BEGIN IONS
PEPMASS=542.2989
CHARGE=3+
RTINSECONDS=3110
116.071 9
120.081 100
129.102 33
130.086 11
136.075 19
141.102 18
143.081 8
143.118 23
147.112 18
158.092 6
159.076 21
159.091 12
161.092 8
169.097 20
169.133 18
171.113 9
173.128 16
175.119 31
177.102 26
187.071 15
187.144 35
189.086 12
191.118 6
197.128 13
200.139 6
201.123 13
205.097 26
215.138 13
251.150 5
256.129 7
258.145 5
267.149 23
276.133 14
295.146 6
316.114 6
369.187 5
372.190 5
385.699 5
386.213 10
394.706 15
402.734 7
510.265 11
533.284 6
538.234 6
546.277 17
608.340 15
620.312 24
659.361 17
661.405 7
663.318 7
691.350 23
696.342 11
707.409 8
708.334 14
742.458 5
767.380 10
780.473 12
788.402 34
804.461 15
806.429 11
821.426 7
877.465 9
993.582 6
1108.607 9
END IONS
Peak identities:
120.081 → immonium F
129.102 → y1-H2O
130.086 → y1-NH3
147.112 → y1
402.734 → y7(2+)
538.234 → b5
608.340 → y5
707.409 → y6
804.461 → y7
821.426 → b8
Putative peptide: [+57.0215]-GGQTHLGLPVFNTVK (very weak) / GGQTH[+57.0215]LGLPVFNTVK (very weak)
Precursor neutral mass: 1623.875 Da

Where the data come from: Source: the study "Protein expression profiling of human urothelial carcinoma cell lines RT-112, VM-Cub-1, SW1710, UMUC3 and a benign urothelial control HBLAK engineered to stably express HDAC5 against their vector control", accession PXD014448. This one is from Homo sapiens. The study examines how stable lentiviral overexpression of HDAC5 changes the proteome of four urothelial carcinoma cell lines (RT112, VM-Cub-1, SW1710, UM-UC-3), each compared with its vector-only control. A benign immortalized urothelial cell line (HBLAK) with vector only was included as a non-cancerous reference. Recorded for this sample: strain: RT-112; material: cultured cells; genotype: HDAC5 overexpression (lentiviral); health: urothelial carcinoma; medium: DMEM GlutaMAX with 10% fetal calf serum. Proteins were subjected to digestion with trypsin. Run on Q Exactive, fragmented with HCD.